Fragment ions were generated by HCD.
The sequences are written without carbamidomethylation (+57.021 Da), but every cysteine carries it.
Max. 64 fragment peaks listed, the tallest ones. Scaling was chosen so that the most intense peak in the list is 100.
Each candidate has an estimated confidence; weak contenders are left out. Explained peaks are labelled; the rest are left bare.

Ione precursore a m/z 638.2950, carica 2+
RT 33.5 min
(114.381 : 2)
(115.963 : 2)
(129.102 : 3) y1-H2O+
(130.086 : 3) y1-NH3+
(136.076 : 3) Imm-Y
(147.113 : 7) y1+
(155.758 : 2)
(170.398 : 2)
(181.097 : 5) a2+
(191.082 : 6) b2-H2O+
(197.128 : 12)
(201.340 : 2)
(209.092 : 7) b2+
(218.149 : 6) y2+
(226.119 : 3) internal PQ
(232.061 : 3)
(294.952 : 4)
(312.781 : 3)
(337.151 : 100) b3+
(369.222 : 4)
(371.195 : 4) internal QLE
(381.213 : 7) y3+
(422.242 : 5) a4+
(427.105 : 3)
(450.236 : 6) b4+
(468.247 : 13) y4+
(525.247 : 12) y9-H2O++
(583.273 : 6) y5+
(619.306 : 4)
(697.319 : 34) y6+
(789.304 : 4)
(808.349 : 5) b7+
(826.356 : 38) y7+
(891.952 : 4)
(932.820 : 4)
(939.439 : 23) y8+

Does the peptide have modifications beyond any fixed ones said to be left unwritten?
Yes, it is modified: cyclisation to pyroglutamate on the N-terminus.

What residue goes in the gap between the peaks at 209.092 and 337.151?
It works out to 128.059, which fits glutamine (Q) (residue mass 128.059).

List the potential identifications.
(pyro)-QPQLENDSYAK (99%)

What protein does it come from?
Ran-binding protein 3-like (RANBP3L, Q86VV4), residues 230 to 240.

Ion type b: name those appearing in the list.
b2, b3, b4 and b7.

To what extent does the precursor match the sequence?
The m/z should be 638.2962 in theory, so the error is -1.9 ppm.

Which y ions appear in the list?
y1, y2, y3, y4, y5, y6, y7 and y8.